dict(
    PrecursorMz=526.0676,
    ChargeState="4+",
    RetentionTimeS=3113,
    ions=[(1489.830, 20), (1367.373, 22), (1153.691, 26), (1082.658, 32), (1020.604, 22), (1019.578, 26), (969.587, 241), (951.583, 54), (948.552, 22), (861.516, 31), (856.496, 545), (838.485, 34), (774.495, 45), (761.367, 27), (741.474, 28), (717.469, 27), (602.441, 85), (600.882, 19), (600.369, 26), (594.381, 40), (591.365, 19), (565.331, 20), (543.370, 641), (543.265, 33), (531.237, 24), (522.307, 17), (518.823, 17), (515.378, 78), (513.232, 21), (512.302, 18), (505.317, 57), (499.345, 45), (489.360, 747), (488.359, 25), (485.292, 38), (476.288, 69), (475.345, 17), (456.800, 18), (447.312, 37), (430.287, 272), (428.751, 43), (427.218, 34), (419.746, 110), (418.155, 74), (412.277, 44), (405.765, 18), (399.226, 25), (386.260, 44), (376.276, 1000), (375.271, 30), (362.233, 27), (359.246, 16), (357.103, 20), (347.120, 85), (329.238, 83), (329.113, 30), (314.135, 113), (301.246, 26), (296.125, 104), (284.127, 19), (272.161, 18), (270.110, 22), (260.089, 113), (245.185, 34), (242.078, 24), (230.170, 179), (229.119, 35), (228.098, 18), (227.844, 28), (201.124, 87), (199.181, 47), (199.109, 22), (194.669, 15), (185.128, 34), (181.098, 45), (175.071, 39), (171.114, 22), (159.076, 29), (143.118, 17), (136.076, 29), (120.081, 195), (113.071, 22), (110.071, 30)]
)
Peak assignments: y1 376.276, y2 489.360, y2^2+ 245.185, y3 602.441, y4 717.469, y4^2+ 359.246, y5 774.495, y6 861.516, y7 948.552, y8 1019.578, b1 329.238, b2 430.287, b3 543.370, b5 741.474, b6 856.496, b7 969.587, b8 1082.658, b9 1153.691, b2-H2O 412.277, b6-H2O 838.485, b7-H2O 951.583, a1 301.246, a3 515.378, internal AS 159.076, internal PT-CO 171.114, internal SS 175.071, internal PT-H2O 181.098, internal IA 185.128, internal PT 199.109, internal DL-CO 201.124, internal DL 229.119, internal SGD-H2O 242.078, internal SGD 260.089, internal IAS 272.161, internal PTD-H2O 296.125, internal PTD 314.135, internal SSGD 347.120, internal GDII 399.226, internal IPTD 427.218, cleaved tag 230.170
Potential peptides:
* (tmt)-VTIPTDLIASSGDIIK(tmt)	firm, 99%
Mods: a TMT 6/10/11-plex tag on the N-terminus and a TMT 6/10/11-plex tag on K16; Molecular formula: C89[13C]8H167N19[15N]2O29; Error: -1.7 ppm; Intensity explained: 78%; Source protein: Dystroglycan 1 (DAG1, Q14118); Protein positions: 80-95; Stretches of unproven order: P4-T5

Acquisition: The sample was prepared from Homo sapiens. Conditions of this sample: material: vitreous humor. Proteolysis: trypsin. Instrument: Orbitrap Exploris 480; fragmentation: HCD.